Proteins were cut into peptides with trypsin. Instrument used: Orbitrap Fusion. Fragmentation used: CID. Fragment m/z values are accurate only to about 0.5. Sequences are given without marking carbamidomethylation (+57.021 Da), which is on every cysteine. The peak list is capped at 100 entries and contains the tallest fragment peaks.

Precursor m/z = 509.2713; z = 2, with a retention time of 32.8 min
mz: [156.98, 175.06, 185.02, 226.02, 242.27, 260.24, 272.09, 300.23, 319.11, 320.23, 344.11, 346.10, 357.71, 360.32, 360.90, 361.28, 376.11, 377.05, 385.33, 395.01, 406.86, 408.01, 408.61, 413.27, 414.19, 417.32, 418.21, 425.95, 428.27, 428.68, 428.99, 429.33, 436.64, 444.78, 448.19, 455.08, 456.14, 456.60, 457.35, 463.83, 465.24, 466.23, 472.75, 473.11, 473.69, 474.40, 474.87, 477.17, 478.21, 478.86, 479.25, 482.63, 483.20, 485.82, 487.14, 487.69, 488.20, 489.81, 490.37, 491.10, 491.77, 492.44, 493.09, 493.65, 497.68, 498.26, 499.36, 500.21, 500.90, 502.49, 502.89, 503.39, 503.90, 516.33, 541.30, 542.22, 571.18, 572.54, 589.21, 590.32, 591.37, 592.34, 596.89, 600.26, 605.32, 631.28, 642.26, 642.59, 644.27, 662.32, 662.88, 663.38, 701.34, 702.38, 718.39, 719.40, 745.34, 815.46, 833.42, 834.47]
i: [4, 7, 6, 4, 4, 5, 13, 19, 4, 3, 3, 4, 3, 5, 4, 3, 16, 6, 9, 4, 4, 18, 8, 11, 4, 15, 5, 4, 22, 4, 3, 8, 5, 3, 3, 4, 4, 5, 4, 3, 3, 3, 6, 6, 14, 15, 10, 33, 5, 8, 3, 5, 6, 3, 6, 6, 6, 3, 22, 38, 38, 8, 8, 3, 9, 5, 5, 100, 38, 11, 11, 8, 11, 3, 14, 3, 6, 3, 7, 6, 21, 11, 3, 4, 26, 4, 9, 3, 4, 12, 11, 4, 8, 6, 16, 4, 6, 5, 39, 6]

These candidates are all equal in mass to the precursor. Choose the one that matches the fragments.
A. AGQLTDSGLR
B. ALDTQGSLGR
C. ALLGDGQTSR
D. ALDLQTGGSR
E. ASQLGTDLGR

Answer: D

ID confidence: 99%
Identified fragments:
500.21: p-H2O++
833.42: y8
477.17: y5
605.32: y6
300.23: b3
718.39: y7
376.11: y4
417.32: y8++
541.30: b5
272.09: a3
413.27: b4
385.33: a4
642.26: b6
701.34: y7-NH3
175.06: y1
834.47: y8 isotope
377.05: y4 isotope
478.21: y5 isotope
719.40: y7 isotope
319.11: y3
414.19: b4 isotope
542.22: b5 isotope